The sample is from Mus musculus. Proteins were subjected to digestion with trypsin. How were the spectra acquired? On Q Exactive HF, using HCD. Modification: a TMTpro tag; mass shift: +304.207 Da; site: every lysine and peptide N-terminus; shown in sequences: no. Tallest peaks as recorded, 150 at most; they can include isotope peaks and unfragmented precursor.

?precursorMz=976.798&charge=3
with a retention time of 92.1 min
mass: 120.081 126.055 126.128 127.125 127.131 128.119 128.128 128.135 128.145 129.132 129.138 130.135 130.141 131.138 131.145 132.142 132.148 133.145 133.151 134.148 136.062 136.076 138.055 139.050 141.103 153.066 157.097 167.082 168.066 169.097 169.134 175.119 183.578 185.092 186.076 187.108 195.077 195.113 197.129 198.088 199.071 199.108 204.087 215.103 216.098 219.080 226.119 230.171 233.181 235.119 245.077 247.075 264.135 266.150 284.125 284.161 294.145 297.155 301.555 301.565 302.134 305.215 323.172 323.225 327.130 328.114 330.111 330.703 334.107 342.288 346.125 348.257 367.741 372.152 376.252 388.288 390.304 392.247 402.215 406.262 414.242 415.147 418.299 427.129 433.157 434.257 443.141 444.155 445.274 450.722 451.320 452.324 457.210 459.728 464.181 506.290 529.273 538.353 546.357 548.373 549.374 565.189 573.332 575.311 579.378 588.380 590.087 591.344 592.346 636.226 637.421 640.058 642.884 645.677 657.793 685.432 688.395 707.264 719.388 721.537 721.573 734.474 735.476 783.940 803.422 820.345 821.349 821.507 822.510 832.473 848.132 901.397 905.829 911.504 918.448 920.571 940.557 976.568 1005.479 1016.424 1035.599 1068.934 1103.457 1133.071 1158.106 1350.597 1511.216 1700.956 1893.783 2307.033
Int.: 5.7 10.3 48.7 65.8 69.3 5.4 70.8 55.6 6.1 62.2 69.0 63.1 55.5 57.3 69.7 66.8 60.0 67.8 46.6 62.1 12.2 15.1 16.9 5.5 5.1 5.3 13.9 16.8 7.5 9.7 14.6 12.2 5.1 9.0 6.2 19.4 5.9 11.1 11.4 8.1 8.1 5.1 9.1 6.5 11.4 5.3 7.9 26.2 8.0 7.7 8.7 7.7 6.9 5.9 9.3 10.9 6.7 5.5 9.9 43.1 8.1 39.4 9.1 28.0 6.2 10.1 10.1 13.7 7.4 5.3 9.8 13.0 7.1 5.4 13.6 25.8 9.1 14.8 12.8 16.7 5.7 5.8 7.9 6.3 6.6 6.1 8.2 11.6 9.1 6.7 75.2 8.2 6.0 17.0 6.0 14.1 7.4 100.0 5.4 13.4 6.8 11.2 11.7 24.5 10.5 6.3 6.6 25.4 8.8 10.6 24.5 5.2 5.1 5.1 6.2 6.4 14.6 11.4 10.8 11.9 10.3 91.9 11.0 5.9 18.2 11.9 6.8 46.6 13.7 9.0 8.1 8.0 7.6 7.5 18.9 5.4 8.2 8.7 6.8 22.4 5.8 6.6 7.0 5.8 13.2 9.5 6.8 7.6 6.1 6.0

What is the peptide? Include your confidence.
SNS(ph)LDDSTEDVQSMDVSPVSK
Reliability: very high, 99%
Also possible: none found

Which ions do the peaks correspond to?
126.128 = tag reporter | 127.125 = tag reporter | 127.131 = tag reporter | 128.128 = tag reporter | 128.135 = tag reporter | 129.132 = tag reporter | 129.138 = tag reporter | 130.135 = tag reporter | 130.141 = tag reporter | 131.138 = tag reporter | 131.145 = tag reporter | 132.142 = tag reporter | 132.148 = tag reporter | 133.145 = tag reporter | 133.151 = tag reporter | 134.148 = tag reporter | 266.150 = internal VSP-H2O | 284.125 = internal DVS-H2O | 284.161 = internal VSP | 302.134 = internal DVS | 305.215 = intact tag | 328.114 = internal TED-H2O | 334.107 = internal SMD | 346.125 = internal TED | 367.741 = y4++ | 392.247 = b1+ | 433.157 = internal DSTE | 451.320 = y1+ | 452.324 = y1+ isotope | 506.290 = b2+ | 538.353 = y2+ | 575.311 = b3-H3PO4+ | 637.421 = y3+ | 688.395 = b4-H3PO4+ | 734.474 = y4+ | 735.476 = y4+ isotope | 803.422 = b5-H3PO4+ | 821.507 = y5+ | 822.510 = y5+ isotope | 901.397 = b5+ | 918.448 = b6-H3PO4+ | 920.571 = y6+ | 1005.479 = b7-H3PO4+ | 1016.424 = b6+ | 1035.599 = y7+ | 1103.457 = b7+ | 1350.597 = b10-H3PO4+ | 1893.783 = b14+

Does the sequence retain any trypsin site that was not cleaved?
It has none.

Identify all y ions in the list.
y1, y2, y3, y4, y5, y6 and y7.

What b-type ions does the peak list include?
b1, b2, b5, b6, b7 and b14.